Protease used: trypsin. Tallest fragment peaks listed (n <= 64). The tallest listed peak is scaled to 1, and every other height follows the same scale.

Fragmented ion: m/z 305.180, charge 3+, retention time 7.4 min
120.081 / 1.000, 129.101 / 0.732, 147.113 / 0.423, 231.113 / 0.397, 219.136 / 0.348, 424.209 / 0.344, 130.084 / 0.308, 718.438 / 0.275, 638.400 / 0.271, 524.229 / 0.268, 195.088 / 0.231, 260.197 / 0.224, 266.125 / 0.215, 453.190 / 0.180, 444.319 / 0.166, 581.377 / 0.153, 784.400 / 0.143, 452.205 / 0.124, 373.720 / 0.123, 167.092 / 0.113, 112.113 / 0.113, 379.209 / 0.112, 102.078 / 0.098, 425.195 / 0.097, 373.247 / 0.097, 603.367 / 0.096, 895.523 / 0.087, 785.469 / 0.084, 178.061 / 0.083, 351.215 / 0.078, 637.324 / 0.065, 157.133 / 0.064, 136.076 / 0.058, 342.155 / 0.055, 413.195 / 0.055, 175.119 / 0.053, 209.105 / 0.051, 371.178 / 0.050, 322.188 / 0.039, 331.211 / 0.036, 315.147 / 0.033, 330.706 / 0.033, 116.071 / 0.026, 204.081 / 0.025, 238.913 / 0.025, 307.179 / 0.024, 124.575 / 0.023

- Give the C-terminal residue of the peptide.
  Lysine (K).

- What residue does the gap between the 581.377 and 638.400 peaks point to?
  Gap: 57.023 | Match: glycine (G) | Residue mass: 57.021

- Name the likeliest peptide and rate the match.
  QFGHAILK
How sure: 0.99
Other possibilities: none

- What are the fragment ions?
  {"immonium F": 120.081, "y1-H2O": 129.101, "y1-NH3": 130.084, "y1": 147.113, "int. GH-CO": 167.092, "int. GH": 195.088, "int. HA": 209.105, "y2": 260.197, "int. GHA": 266.125, "b3-H2O": 315.147, "int. HAI": 322.188, "int. FGH": 342.155, "int. GHAI": 379.209, "int. FGHA": 413.195, "y4": 444.319, "b4-H2O": 452.205, "b4-NH3": 453.190, "b5-NH3": 524.229, "y5": 581.377, "y6": 638.400, "y7": 785.469}

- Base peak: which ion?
  The ion immonium F accounts for m/z 120.081: the immonium ion of phenylalanine.

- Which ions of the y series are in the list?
  y1, y2, y4, y5, y6 and y7.

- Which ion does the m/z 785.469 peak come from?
  mz=785.469; ion=y7; description=the last 7 residues (FGHAILK), charge 1+